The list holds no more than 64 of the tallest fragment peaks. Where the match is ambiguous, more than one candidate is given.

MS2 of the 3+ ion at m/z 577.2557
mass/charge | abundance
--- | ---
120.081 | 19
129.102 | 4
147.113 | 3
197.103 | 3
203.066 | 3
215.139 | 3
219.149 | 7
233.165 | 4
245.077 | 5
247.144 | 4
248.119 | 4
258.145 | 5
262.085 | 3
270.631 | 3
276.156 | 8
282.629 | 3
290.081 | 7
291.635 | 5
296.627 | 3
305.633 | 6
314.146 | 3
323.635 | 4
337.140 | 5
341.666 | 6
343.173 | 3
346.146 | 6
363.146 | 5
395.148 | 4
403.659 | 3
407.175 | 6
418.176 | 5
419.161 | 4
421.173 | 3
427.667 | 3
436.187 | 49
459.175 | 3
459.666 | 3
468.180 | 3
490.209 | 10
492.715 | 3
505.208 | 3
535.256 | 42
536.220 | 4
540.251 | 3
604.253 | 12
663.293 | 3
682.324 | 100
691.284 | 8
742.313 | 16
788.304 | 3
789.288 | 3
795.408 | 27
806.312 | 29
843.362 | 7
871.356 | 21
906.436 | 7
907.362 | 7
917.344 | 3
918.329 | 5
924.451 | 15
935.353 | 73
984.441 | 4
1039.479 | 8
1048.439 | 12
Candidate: GREM[Oxidation]NSDEIFVC[Carbamidomethyl]EK
ID confidence: 99%
Mods: oxidation on M4 and carbamidomethylation on C12; Elemental formula: C70H112N20O27S2; Theoretical neutral mass: 1728.7447 Da; Intensity explained: 90%; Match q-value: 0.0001; From protein: Uncharacterized protein (KIW84_063753, A0A9D4WAC1); Residues: 39-52; Precursor neutral mass: 1728.745 Da; Order not shown by the fragments: G1-E3
Peak annotations: 147.113 [y1] | 276.156 [y2] | 436.187 [y3] | 535.256 [y4] | 682.324 [y5] | 341.666 [y5++] | 795.408 [y6] | 924.451 [y7] | 1039.479 [y8] | 343.173 [b3] | 490.209 [b4] | 604.253 [b5] | 691.284 [b6] | 346.146 [b6++] | 806.312 [b7] | 403.659 [b7++] | 935.353 [b8] | 468.180 [b8++] | 1048.439 [b9] | 129.102 [y1-H2O] | 258.145 [y2-H2O] | 418.176 [y3-H2O] | 419.161 [y3-NH3] | 906.436 [y7-H2O] | 197.103 [b2-NH3] | 540.251 [b5-CH4SO] | 337.140 [b6-H2O++] | 742.313 [b7-CH4SO] | 788.304 [b7-H2O] | 789.288 [b7-NH3] | 395.148 [b7-NH3++] | 871.356 [b8-CH4SO] | 917.344 [b8-H2O] | 918.329 [b8-NH3] | 459.175 [b8-H2O++] | 459.666 [b8-NH3++] | 984.441 [b9-CH4SO] | 663.293 [a6] | 907.362 [a8] | 203.066 [internal-SD] | 219.149 [internal-FV-CO] | 245.077 [internal-DE] | 247.144 [internal-FV] | 262.085 [internal-M[Oxidation]N] | 290.081 [internal-C[Carbamidomethyl]E] | 407.175 [internal-FVC[Carbamidomethyl]] | 536.220 [internal-FVC[Carbamidomethyl]E] | 120.081 [immonium F]

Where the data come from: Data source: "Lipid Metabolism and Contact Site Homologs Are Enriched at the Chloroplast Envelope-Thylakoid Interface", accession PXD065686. The sample derives from Lathyrus oleraceus. Sample details: material: chloroplast membrane fraction; extract: sucrose gradient membrane fraction, in-gel tryptic digest. Peptides were produced with trypsin as the protease. Spectra were acquired on Orbitrap Eclipse.